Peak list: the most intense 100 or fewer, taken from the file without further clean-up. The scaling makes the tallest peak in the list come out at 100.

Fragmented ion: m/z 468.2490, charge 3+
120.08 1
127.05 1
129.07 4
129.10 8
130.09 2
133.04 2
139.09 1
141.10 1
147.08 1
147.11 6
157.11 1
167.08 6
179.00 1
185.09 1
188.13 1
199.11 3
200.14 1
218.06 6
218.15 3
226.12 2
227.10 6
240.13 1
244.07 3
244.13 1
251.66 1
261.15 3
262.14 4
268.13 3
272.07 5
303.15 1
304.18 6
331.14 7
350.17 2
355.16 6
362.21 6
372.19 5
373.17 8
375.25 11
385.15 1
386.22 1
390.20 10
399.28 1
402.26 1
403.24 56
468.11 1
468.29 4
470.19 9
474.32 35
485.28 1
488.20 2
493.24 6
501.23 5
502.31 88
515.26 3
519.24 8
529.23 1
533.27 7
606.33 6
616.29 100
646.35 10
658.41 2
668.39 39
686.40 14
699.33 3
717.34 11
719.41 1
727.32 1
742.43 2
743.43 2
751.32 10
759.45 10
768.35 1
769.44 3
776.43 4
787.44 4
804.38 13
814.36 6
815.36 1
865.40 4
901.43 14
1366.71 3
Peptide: RFVVPSTPEQDK
Estimated confidence: 0.99
Calculated monoisotopic mass: 1401.7252 Da
Precursor error: -0.0 ppm
Matched intensity: 79%
Bonds covered: 10 of 11
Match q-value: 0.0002
Precursor neutral mass: 1401.725 Da
Residues whose order the peaks leave open: R1-F2
Ions assigned: [(120.08, "Imm-F"), (129.10, "y1-H2O"), (130.09, "y1-NH3"), (147.11, "y1"), (167.08, "internal PS-H2O"), (185.09, "internal PS"), (199.11, "internal TP"), (227.10, "internal PE"), (244.13, "y2-H2O"), (251.66, "b4^2+"), (262.14, "y2"), (304.18, "b2"), (350.17, "y6-H2O^2+"), (355.16, "internal PEQ"), (372.19, "y3-H2O"), (373.17, "y3-NH3"), (375.25, "a3"), (386.22, "b3-NH3"), (390.20, "y3"), (403.24, "b3"), (470.19, "internal PEQD"), (474.32, "a4"), (485.28, "b4-NH3"), (501.23, "y4-H2O"), (502.31, "b4"), (519.24, "y4"), (616.29, "y5"), (658.41, "a6"), (668.39, "b6-H2O"), (686.40, "b6"), (699.33, "y6-H2O"), (717.34, "y6"), (759.45, "a7"), (769.44, "b7-H2O"), (787.44, "b7"), (804.38, "y7"), (901.43, "y8")]

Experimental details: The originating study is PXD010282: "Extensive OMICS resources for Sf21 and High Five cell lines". Species in the dataset: Spodoptera frugiperda and Trichoplusia ni. Sample details: strain: High Five; material: cells; extract: tryptic peptides, high pH reversed-phase prefractionated; method: MaxQuant Andromeda peak list, HCD FTMS. The proteins had been digested by trypsin. Fragment m/z values are singly charged equivalents where a charge could be assigned, and as recorded otherwise.